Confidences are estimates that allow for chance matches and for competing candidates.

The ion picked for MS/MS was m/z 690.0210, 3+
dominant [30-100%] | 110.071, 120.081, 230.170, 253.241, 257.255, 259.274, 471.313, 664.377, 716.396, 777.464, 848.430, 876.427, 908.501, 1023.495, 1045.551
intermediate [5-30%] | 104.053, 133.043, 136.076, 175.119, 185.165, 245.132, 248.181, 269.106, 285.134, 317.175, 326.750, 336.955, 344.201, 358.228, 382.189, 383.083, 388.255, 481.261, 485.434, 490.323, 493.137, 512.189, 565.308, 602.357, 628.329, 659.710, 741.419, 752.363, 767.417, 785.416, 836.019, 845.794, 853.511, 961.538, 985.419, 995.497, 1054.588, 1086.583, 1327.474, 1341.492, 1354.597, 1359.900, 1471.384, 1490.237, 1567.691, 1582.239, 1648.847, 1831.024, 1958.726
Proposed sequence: (tmt)-QLMNC(cam)FHMIVLYNR (0.99)
Modifications: a TMT 6/10/11-plex tag on the N-terminus and carbamidomethylation on C5; Calculated mass: 2067.0419 Da; Precursor error: -0.4 ppm; Backbone bonds with an ion: 11 of 13; Protein: Alpha-1,4 glucan phosphorylase (MGAL_10B047227, A0A8B6CW94); Taxon: Mytilus galloprovincialis; Neutral mass: 2067.041 Da; Residues the ladder does not order: L11-N13
Peak labels: 175.12 = y_1, 565.31 = y_4, 664.38 = y_5, 777.46 = y_6, 908.50 = y_7, 1045.55 = y_8, 358.23 = b_1, 471.31 = b_2, 602.36 = b_3, 716.40 = b_4, 876.43 = b_5, 1023.50 = b_6, 848.43 = a_5, 995.50 = a_6, 245.13 = LM internal, 269.11 = HM internal, 285.13 = FH internal, 344.20 = MIV internal, 382.19 = HMI internal, 481.26 = HMIV internal, 104.05 = immonium M, 110.07 = immonium H, 120.08 = immonium F, 133.04 = immonium C(cam), 136.08 = immonium Y, 230.17 = tag ion

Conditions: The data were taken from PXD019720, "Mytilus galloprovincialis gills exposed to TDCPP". The sample was sourced from Mytilus galloprovincialis. Sample details: run type: fraction series; material: gills; mixed conditions: control, solvent control (acetone) and TDCPP 10 µg/L at 7 and 28 days; extract: high pH reversed-phase peptide fraction; fraction: fraction 8. Proteins were cut into peptides with trypsin. The experiment used LTQ Orbitrap Elite as its mass spectrometer.